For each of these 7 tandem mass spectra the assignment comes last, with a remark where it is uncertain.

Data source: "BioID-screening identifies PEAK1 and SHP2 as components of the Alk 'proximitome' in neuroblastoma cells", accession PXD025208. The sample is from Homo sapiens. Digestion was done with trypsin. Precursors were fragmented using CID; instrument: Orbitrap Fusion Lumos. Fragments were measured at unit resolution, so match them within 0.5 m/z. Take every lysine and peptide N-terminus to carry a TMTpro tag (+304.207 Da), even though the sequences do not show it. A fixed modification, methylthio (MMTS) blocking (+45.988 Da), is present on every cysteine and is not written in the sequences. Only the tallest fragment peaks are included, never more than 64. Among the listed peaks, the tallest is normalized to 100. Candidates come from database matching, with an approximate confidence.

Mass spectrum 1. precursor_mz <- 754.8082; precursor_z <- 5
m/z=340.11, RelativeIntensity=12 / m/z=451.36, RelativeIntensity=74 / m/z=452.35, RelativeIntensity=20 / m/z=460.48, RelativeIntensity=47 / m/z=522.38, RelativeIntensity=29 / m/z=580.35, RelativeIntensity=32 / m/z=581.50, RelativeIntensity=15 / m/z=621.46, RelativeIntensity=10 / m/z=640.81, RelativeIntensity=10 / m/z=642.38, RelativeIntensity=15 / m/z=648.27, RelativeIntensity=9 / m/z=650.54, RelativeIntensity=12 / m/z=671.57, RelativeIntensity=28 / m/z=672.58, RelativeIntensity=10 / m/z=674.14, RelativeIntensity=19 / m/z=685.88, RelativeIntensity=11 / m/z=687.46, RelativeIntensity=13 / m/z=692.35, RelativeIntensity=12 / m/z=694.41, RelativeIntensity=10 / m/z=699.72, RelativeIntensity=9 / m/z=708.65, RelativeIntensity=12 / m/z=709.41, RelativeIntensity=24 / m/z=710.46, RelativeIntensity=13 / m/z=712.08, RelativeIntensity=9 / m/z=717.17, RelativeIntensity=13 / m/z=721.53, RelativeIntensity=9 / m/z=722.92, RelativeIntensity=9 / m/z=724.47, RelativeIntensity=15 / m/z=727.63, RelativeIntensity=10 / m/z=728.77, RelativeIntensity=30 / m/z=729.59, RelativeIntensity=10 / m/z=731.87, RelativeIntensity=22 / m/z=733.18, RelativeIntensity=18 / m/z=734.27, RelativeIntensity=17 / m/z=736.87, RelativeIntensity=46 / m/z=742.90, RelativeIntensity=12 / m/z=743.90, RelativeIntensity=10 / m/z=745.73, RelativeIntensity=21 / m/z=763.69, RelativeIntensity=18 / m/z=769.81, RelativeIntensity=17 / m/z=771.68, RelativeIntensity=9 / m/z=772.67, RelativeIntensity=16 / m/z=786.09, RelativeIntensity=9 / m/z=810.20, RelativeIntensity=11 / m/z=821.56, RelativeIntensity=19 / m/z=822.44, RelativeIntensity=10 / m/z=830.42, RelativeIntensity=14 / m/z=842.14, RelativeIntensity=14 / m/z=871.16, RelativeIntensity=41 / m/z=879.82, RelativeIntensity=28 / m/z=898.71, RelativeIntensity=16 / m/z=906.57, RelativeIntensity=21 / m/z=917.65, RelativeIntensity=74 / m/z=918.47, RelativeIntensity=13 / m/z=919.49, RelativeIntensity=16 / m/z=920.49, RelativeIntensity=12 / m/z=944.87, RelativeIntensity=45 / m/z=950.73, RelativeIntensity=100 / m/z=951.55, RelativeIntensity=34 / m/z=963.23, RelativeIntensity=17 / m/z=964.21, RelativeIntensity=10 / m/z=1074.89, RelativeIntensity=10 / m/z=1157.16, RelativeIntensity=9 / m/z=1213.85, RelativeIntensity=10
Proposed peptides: {"LTEVQDDKEEEEEENPLLVPLEEK selected as M+3": "90%"}
Share of listed intensity explained: 29%; Source protein: pre-rRNA 2'-O-ribose RNA methyltransferase FTSJ3 (FTSJ3, Q8IY81); Position in protein: 495-518
Peak identities: 451.36 (y1) | 580.35 (y2) | 709.41 (y3) | 919.49 (y5) | 460.48 (y5²⁺) | 671.57 (y9²⁺) | 728.77 (y10²⁺) | 648.27 (b3) | 898.71 (b10²⁺) | 963.23 (b11²⁺) | 1213.85 (b15²⁺) | 692.35 (y3-NH3) | 452.35 (y1 iso1) | 581.50 (y2 iso1) | 710.46 (y3 iso1) | 920.49 (y5 iso1)

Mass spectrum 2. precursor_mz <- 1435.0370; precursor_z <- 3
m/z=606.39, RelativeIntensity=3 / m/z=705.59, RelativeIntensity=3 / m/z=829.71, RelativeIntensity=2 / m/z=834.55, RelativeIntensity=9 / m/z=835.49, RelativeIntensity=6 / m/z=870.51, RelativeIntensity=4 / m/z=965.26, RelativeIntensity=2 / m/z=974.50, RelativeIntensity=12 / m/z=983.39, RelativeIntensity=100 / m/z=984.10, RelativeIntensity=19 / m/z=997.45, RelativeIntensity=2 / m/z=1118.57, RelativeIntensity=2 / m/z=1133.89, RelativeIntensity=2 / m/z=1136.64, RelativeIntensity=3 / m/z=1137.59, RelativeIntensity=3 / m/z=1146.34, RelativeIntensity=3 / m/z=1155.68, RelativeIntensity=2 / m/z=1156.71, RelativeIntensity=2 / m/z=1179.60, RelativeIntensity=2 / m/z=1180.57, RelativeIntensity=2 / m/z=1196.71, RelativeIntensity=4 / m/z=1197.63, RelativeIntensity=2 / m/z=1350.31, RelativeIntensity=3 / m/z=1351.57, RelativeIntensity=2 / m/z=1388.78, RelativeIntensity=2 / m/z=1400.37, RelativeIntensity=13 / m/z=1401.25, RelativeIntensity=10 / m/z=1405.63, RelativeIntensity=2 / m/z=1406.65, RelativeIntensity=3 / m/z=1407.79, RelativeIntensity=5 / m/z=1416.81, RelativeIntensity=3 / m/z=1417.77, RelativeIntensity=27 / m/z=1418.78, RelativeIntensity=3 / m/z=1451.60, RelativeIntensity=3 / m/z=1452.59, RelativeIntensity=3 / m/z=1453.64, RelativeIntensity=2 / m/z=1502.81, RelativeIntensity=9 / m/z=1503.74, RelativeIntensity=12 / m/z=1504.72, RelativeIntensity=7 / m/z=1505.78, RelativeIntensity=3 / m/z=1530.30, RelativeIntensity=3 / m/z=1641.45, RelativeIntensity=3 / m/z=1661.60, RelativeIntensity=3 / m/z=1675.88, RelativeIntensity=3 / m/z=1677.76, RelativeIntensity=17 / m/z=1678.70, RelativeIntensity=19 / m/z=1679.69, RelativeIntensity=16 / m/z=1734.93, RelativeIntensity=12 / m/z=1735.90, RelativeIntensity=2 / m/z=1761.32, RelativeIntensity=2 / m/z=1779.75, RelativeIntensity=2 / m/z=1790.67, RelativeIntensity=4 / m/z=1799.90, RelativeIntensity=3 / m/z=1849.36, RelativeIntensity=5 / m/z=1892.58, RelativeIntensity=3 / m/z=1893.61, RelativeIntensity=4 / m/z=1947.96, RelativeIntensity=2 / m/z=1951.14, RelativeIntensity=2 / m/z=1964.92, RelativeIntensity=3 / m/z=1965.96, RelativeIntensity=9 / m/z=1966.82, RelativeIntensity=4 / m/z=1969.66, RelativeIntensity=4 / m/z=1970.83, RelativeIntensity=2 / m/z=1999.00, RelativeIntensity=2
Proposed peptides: {"TLSVEPSQQLDTASTEETDPETSQPEPN[Deamidated]RPSELDLR selected as M+1": "60%", "TLSVEPSQQLDTASTEETDPETSQPEPNRPSELDLR selected as M+2": "20%", "TLSVEPSQQLDTASTEETDPETSQ[Deamidated]PEPNRPSELDLR selected as M+1": "5%"}
A deamidated peptide is hard to tell from a heavier isotope of the unmodified one.
Source protein: Gem-associated protein 5 (GEMIN5, Q8TEQ6); Position in protein: 1309-1344
Peak identities under the best match: 870.51 (y15²⁺) | 1965.96 (y17) | 983.39 (y17²⁺) | 1350.31 (y24²⁺) | 1400.37 (y25²⁺) | 1734.93 (y31²⁺) | 1892.58 (y34²⁺) | 606.39 (b3) | 705.59 (b4) | 834.55 (b5) | 1502.81 (b11) | 1179.60 (y10-H2O) | 1180.57 (y10-NH3) | 1405.63 (y12-H2O) | 1406.65 (y12-NH3) | 1947.96 (y17-H2O) | 1677.76 (y30-NH3²⁺ or y30-H2O²⁺) | 1966.82 (y17 iso1)

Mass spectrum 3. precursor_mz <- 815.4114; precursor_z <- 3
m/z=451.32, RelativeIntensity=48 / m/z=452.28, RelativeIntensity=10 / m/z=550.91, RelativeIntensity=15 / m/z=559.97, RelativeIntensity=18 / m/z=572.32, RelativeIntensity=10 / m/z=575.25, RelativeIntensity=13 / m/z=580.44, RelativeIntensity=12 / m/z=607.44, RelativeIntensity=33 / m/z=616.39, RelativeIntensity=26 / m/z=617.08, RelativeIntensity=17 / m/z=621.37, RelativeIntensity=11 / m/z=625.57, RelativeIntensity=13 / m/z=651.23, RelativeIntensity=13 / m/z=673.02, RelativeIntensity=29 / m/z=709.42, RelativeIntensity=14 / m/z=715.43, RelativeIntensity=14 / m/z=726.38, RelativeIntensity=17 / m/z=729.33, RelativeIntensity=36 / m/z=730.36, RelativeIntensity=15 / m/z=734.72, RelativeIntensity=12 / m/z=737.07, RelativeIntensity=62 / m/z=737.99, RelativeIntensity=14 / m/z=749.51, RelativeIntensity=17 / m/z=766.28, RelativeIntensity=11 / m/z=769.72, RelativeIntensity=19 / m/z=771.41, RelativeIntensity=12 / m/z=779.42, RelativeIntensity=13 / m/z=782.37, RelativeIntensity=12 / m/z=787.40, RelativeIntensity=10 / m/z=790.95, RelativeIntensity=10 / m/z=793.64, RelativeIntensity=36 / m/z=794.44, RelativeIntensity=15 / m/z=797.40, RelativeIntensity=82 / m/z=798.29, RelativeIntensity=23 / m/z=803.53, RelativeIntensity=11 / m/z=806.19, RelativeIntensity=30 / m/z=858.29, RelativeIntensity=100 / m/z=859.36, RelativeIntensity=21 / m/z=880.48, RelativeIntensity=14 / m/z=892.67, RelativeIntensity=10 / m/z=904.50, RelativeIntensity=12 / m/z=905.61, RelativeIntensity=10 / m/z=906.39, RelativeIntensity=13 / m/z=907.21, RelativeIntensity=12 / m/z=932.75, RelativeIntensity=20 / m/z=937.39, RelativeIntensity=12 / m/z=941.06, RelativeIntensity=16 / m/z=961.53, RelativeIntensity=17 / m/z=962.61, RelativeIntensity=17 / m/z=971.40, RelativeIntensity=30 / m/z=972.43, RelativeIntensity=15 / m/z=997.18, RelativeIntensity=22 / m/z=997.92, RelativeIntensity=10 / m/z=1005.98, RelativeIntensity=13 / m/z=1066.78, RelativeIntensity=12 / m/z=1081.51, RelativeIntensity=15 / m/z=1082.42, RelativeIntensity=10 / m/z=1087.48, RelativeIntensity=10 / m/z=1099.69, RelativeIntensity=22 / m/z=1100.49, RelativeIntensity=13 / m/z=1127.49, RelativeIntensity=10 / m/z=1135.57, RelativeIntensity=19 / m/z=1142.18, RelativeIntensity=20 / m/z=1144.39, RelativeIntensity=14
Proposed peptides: {"EADEMHTLLQLECEK selected as M+1": "99%"}
Share of listed intensity explained: 42%; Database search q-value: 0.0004; Source protein: Kinectin (KTN1, Q86UP2); Position in protein: 1124-1138
Peak identities: 451.32 (y1) | 580.44 (y2) | 729.33 (y3) | 971.40 (y5) | 1099.69 (y6) | 782.37 (y10²⁺) | 880.48 (b5) | 559.97 (b7²⁺) | 616.39 (b8²⁺) | 673.02 (b9²⁺) | 737.07 (b10²⁺) | 793.64 (b11²⁺) | 932.75 (b13²⁺) | 1081.51 (y6-H2O) | 858.29 (y4 or b12²⁺) | 452.28 (y1 iso1) | 730.36 (y3 iso1) | 972.43 (y5 iso1) | 1082.42 (y6-H2O iso1)

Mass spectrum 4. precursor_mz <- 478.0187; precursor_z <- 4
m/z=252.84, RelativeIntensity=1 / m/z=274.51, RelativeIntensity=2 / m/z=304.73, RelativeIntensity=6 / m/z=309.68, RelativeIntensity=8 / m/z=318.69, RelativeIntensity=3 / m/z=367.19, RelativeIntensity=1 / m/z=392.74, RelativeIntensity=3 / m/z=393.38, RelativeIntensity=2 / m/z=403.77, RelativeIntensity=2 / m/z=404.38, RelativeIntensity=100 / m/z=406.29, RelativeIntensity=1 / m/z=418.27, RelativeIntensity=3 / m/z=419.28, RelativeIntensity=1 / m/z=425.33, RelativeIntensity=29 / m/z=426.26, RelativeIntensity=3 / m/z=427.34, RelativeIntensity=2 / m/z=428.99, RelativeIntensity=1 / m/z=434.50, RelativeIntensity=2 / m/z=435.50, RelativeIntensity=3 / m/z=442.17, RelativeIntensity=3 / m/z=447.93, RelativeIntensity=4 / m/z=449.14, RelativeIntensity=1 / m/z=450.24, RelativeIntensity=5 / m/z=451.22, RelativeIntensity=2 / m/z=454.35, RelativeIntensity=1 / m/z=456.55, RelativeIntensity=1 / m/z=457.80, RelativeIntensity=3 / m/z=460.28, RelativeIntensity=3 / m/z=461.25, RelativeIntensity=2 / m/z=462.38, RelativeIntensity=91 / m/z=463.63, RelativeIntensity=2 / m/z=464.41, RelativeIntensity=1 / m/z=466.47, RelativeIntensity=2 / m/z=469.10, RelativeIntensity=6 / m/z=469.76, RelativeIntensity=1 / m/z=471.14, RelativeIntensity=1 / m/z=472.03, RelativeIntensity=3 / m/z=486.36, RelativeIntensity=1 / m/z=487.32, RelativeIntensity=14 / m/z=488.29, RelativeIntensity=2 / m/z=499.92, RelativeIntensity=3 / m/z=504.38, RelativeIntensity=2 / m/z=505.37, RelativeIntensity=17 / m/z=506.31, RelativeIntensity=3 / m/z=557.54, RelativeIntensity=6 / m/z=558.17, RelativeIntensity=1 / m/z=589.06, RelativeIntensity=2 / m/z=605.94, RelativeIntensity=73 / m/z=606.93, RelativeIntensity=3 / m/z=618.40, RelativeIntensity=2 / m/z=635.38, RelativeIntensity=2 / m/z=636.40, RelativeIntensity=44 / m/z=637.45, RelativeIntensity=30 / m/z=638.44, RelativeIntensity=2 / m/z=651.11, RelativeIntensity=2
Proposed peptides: {"SILLQSLIEGMEDR selected as M+1": "90%"}
Share of listed intensity explained: 14%; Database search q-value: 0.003; Source protein: Zinc finger FYVE domain-containing protein 16 (ZFYVE16, Q7Z3T8); Position in protein: 441-454
Peak identities: 425.33 (y7²⁺) | 505.37 (b2) | 309.68 (b3²⁺) | 487.32 (b2-H2O) | 488.29 (b2-H2O iso1) | 506.31 (b2 iso1)

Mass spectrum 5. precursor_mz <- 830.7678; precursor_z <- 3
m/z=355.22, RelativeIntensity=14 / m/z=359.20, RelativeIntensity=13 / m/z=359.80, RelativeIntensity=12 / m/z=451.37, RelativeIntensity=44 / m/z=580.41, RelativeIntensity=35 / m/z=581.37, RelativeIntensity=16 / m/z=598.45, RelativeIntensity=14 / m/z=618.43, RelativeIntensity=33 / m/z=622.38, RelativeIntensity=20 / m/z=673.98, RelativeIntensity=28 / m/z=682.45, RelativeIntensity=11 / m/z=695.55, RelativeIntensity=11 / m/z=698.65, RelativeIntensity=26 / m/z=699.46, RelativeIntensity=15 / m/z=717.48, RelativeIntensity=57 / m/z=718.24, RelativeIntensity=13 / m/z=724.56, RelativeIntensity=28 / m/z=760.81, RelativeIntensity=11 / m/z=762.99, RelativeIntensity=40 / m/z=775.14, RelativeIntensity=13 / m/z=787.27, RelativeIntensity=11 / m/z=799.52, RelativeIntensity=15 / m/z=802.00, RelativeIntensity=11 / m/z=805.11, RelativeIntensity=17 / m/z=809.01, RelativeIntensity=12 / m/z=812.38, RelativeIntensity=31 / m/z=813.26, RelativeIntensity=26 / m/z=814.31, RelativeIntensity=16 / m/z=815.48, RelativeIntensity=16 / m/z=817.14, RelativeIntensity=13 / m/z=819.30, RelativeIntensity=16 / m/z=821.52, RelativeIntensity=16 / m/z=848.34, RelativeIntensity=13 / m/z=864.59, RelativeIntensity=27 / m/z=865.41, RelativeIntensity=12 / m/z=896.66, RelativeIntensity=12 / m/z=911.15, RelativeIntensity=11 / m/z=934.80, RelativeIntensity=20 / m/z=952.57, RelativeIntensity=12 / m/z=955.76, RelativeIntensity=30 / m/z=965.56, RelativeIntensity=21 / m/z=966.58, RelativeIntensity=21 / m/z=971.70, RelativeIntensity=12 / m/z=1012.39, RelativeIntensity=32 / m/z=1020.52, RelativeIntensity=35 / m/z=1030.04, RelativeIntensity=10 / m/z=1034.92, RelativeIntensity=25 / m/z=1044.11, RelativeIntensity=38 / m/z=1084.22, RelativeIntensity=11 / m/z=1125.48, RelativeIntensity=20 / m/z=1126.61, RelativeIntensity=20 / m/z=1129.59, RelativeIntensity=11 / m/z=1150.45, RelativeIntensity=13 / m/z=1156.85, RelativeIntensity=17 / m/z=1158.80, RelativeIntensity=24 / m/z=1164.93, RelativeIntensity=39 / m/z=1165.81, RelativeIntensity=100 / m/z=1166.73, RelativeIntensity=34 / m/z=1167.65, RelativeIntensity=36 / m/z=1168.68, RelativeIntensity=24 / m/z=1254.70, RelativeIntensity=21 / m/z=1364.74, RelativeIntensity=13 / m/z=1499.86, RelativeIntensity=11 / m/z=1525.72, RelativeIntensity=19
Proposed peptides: {"VSMSSSEIEGNVTFHEK selected as M+1": "99%"}
Share of listed intensity explained: 34%; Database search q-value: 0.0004; Source protein: Protein AHNAK2 (AHNAK2, Q8IVF2); Position in protein: 4645-4661
Peak identities: 451.37 (y1) | 580.41 (y2) | 717.48 (y3) | 864.59 (y4) | 965.56 (y5) | 618.43 (y8²⁺) | 1364.74 (y9) | 934.80 (y14²⁺) | 622.38 (b3) | 1012.39 (b7) | 1125.48 (b8) | 1254.70 (b9) | 762.99 (b12²⁺) | 955.76 (b15²⁺) | 673.98 (y9-H2O²⁺) | 581.37 (y2 iso1) | 865.41 (y4 iso1)

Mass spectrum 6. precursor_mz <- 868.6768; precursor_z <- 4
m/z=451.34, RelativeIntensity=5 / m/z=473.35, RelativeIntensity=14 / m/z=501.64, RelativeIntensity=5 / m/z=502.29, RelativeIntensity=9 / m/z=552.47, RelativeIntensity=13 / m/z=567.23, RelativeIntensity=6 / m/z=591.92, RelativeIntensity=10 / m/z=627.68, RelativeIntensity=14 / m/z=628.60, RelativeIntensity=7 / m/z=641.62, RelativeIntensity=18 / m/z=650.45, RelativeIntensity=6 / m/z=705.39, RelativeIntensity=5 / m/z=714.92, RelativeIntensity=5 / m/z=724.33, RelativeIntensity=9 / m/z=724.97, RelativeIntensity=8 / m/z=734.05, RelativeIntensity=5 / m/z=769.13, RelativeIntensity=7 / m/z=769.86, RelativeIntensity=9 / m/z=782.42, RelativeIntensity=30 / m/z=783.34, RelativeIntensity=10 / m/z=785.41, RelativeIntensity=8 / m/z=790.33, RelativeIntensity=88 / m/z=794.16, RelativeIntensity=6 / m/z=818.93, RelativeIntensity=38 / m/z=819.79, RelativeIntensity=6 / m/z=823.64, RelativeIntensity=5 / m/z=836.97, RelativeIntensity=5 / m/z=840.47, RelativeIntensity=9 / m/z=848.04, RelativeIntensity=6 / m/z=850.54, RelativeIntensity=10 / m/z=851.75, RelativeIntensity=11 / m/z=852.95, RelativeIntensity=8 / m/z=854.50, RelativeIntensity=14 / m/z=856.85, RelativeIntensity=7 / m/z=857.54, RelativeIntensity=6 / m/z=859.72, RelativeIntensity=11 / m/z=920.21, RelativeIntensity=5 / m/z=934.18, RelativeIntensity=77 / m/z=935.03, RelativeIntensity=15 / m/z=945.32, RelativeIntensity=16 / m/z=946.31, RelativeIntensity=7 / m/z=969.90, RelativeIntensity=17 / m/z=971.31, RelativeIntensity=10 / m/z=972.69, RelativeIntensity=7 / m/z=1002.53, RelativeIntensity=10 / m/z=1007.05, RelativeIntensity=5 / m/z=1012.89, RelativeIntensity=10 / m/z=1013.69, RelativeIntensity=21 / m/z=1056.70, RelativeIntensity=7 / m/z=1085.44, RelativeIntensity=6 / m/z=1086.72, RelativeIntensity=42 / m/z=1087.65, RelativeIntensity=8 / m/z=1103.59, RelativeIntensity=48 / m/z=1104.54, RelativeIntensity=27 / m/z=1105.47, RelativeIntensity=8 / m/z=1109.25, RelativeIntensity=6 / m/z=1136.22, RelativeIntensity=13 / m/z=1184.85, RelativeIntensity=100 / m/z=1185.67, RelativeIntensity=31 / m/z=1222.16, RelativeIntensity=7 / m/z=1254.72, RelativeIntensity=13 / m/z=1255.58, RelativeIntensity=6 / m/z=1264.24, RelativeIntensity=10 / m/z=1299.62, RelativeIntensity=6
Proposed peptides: {"LCSQYGTPVFSAPGHALHPGEPALGEAEER selected as M+1": "99%"}
Share of listed intensity explained: 57%; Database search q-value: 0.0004; Source protein: Microtubule-associated protein 1A (MAP1A, P78559); Position in protein: 954-983
Peak identities: 971.31 (y9) | 1254.72 (y12) | 934.18 (y18²⁺) | 969.90 (y19²⁺) | 1086.72 (y21²⁺) | 724.97 (y21³⁺) | 1136.22 (y22²⁺) | 1184.85 (y23²⁺) | 790.33 (y23³⁺) | 567.23 (b2) | 782.42 (b4) | 945.32 (b5) | 1002.53 (b6) | 1103.59 (b7) | 552.47 (b7²⁺) | 1299.62 (b9) | 1109.25 (b18²⁺) | 848.04 (y16-H2O²⁺) | 783.34 (b4 iso1) | 946.31 (b5 iso1) | 1104.54 (b7 iso1) | 1255.58 (y12 iso1)

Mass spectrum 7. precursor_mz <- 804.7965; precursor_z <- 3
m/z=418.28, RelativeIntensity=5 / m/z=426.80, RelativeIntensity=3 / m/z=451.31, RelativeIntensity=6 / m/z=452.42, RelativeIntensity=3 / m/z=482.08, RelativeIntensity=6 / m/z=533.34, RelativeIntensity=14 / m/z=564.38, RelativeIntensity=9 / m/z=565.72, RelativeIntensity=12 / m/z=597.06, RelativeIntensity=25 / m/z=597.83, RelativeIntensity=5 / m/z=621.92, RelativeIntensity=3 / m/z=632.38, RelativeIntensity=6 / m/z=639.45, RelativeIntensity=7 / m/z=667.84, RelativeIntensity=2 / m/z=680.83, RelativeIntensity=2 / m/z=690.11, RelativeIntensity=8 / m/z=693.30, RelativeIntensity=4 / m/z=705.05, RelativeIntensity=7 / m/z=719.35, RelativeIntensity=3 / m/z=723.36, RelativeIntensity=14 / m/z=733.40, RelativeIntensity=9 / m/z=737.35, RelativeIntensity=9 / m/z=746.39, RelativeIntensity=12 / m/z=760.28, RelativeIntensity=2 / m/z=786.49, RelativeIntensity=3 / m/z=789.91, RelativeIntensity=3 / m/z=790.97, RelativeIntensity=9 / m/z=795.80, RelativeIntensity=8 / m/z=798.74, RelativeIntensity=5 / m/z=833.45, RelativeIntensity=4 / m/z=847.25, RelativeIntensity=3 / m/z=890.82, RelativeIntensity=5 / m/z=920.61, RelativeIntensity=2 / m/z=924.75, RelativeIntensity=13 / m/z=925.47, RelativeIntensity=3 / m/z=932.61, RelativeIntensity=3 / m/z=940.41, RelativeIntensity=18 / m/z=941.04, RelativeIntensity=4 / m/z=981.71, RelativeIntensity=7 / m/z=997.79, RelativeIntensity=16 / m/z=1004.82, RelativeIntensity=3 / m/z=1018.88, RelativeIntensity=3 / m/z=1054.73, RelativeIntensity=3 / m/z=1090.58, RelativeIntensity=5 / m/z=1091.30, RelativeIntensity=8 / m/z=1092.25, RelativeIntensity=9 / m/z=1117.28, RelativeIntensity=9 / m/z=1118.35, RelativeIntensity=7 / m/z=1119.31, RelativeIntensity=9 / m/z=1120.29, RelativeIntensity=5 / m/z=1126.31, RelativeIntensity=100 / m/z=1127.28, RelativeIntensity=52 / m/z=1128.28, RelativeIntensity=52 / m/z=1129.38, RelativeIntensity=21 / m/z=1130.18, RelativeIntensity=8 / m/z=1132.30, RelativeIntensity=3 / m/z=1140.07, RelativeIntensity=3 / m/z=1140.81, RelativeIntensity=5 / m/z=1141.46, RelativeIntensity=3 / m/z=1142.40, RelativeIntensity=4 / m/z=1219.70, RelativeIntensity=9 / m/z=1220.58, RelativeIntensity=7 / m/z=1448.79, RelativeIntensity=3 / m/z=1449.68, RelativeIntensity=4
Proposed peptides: {"LDVSNVATDTERLELK selected as M+1": "99%"}
Share of listed intensity explained: 26%; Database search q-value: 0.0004; Source protein: Lipopolysaccharide-responsive and beige-like anchor protein (LRBA, P50851); Position in protein: 1244-1259
Peak identities: 451.31 (y1) | 564.38 (y2) | 693.30 (y3) | 597.06 (y7²⁺) | 705.05 (y9²⁺) | 789.91 (y11²⁺) | 847.25 (y12²⁺) | 940.41 (y14²⁺) | 997.79 (y15²⁺) | 418.28 (b1) | 533.34 (b2) | 632.38 (b3) | 719.35 (b4) | 833.45 (b5) | 932.61 (b6) | 1219.70 (b9) | 1449.68 (b11) | 924.75 (b14²⁺) | 1220.58 (b9 iso1)